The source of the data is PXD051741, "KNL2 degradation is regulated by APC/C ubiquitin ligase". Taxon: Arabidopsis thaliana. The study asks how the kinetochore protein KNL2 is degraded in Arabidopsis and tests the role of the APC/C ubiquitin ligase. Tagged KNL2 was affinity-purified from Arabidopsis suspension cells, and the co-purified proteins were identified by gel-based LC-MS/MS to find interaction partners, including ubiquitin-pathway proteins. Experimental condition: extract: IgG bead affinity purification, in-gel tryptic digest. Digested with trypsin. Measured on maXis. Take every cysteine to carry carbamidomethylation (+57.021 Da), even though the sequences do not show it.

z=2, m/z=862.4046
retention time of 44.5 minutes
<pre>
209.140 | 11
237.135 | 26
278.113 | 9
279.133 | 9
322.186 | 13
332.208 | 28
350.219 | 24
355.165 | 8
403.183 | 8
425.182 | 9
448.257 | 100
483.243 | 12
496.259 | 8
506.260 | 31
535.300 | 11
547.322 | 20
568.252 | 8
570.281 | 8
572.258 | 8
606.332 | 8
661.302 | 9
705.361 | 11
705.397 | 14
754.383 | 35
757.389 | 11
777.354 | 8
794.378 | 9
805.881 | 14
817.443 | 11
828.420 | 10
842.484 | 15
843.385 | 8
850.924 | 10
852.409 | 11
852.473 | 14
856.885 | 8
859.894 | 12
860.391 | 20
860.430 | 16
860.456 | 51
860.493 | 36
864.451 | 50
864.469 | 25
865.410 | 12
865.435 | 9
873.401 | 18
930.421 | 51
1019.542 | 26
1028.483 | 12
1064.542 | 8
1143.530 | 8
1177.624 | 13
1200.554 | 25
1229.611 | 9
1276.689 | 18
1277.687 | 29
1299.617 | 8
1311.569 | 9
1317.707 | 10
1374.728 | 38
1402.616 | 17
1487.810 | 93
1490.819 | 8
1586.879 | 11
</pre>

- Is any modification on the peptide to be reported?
  No, none.

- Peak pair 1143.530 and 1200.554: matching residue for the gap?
  The step is 57.024; glycine (G) has residue mass 57.021 and matches it.

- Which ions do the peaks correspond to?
  - b3, 278.11
- y2, 322.19
- b4, 425.18
- y4, 568.25
- b8-NH3, 777.35
- b8, 794.38
- y7, 873.40
- y8, 930.42
- y10, 1143.53
- y11, 1200.55
- y12, 1299.62
- b14, 1402.62

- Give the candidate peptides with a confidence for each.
  GGYFVGNVGPAHMDFR (prob. 0.99)
Probably mixed in: HVIGGAAVTEEIVPGFK [z=2] - b2 237.14, b3 350.22, y4 448.26, b6 535.30, y5 547.32, b7 606.33, b8 705.40, y9 1019.54, b12 1177.62, b13 1276.69, y13 1317.71, y14 1374.73, y15 1487.81, y16 1586.88